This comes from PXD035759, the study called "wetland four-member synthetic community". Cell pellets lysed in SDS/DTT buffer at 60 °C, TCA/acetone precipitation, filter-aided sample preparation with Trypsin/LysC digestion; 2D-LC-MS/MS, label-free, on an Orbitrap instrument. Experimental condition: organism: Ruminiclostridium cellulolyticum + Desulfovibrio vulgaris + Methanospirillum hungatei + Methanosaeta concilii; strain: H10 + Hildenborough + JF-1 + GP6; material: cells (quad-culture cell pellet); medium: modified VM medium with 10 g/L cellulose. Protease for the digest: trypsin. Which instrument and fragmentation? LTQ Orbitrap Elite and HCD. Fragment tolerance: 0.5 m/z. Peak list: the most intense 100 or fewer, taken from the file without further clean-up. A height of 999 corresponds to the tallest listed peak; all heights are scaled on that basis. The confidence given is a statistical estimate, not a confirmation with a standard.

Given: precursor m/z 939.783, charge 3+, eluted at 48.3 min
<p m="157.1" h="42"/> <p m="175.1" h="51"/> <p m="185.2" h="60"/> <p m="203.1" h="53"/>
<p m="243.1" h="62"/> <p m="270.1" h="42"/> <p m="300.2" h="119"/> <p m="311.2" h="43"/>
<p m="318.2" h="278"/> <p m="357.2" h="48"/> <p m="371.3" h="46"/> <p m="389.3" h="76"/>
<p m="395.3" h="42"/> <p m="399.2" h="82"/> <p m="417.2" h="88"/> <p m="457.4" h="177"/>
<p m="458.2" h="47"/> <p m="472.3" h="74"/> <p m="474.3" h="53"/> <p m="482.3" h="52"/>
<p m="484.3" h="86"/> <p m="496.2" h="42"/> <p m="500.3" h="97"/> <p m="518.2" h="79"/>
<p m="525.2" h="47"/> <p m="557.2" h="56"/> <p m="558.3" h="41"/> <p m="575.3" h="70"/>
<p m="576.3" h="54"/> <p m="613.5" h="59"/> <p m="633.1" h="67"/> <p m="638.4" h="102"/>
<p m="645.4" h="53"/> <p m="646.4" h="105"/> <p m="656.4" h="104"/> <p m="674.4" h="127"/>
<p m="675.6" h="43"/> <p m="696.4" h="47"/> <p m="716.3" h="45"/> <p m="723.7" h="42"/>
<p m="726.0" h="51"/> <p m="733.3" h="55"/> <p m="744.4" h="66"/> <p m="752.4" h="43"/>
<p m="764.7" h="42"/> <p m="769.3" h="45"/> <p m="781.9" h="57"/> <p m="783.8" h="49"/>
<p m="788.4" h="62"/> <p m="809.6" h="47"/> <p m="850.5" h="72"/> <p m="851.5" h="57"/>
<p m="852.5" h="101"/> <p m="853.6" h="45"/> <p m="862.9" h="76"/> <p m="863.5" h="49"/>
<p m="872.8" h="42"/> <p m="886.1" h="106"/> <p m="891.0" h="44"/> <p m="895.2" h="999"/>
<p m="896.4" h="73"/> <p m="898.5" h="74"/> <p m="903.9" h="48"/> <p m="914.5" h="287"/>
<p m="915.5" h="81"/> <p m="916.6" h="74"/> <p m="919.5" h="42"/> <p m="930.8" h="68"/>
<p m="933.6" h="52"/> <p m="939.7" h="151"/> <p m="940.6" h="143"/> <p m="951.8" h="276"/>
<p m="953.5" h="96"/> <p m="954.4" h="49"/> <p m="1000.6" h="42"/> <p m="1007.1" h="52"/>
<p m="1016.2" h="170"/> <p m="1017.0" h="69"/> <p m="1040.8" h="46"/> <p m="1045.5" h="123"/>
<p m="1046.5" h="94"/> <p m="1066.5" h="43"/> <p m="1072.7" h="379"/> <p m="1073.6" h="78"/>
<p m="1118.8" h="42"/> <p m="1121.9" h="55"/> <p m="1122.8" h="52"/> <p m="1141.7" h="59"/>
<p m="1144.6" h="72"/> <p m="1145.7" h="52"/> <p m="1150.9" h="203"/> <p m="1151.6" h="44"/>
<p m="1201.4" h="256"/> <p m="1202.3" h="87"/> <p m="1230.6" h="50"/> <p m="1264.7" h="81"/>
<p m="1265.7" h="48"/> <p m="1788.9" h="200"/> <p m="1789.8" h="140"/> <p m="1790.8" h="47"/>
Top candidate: TTDVTGVIEIPEGTEMVMPGDHITM(+15.99)K, probability 0.98
Modifications: oxidation on M25 | Formula: C119H197N29O43S3 | Calculated mass: 2816.3282 Da | Matched intensity: 57% | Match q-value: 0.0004 | Protein: Elongation factor Tu (tuf, B8I5N8) | Neutral mass: 2816.327 Da
Marked peaks: 175.1 [a2] | 185.2 [b2-H2O] | 203.1 [b2] | 300.2 [b3-H2O] | 318.2 [b3] | 389.3 [a4] | 395.3 [y3] | 399.2 [b4-H2O] | 417.2 [b4] | 500.3 [b5-H2O] | 518.2 [b5] | 575.3 [b6] | 638.4 [y11^2+] | 645.4 [y5] | 646.4 [a7] | 656.4 [b7-H2O] | 674.4 [b7] | 675.6 [b7 M+1] | 781.9 [y14^2+] | 886.1 [y16-H2O^2+] | 895.2 [y16^2+] | 898.5 [b9-H2O] | 914.5 [y8] | 915.5 [y8 M+1] | 951.8 [y17^2+] | 1016.2 [y18^2+] | 1045.5 [y9] | 1046.5 [y9 M+1] | 1072.7 [y19^2+] | 1144.6 [y10] | 1145.7 [y10 M+1] | 1150.9 [y21^2+] | 1201.4 [y22^2+] | 1788.9 [y16] | 1789.8 [y16 M+1]